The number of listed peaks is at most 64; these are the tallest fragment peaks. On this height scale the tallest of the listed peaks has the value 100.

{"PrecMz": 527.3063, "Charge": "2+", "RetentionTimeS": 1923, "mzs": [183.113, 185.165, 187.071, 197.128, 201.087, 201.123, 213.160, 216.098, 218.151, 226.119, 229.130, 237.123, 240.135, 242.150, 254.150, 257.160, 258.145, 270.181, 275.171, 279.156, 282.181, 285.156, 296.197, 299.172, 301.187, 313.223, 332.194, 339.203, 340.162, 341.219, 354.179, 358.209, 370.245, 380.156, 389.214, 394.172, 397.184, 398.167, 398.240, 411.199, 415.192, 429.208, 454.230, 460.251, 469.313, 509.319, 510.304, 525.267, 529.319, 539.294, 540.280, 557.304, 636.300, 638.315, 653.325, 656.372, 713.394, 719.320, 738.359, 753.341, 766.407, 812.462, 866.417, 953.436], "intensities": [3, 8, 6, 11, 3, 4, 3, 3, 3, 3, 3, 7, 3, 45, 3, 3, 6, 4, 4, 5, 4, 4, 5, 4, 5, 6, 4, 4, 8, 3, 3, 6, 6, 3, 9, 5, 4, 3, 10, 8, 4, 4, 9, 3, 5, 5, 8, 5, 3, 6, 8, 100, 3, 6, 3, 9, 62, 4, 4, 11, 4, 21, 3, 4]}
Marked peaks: 218.151 -> y2+ | 332.194 -> y3+ | 389.214 -> y4+ | 460.251 -> y5+ | 557.304 -> y6+ | 279.156 -> y6++ | 656.372 -> y7+ | 713.394 -> y8+ | 812.462 -> y9+ | 242.150 -> b3+ | 341.219 -> b4+ | 398.240 -> b5+ | 201.123 -> y2-NH3+ | 540.280 -> y6-NH3+ | 313.223 -> a4+ | 370.245 -> a5+ | 185.165 -> int LV-CO | 197.128 -> int VP | 213.160 -> int LV | 226.119 -> int PAG | 254.150 -> int GVP | 270.181 -> int LVG | 340.162 -> int PAGN | 411.199 -> int PAGNA
Suggested sequence: GALVGVPAGNAK - 0.99
Modified residues: none
Calculated mass: 1052.5978 Da
Precursor error: +0.2 ppm
Explained intensity: 65%
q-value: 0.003
Source protein: Uncharacterized protein (CT1804, Q8KBI3)
Termini: one end was not made by the enzyme
Order not shown by the fragments: G1-L3, A11-K12

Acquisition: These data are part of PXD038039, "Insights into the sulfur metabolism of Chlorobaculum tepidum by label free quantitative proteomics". Source organism: Chlorobaculum tepidum TLS. Sample details: material: extracellular sulfur globules; time: 40 hours post incubation. Proteolytic enzyme: trypsin. The fragments were produced by HCD.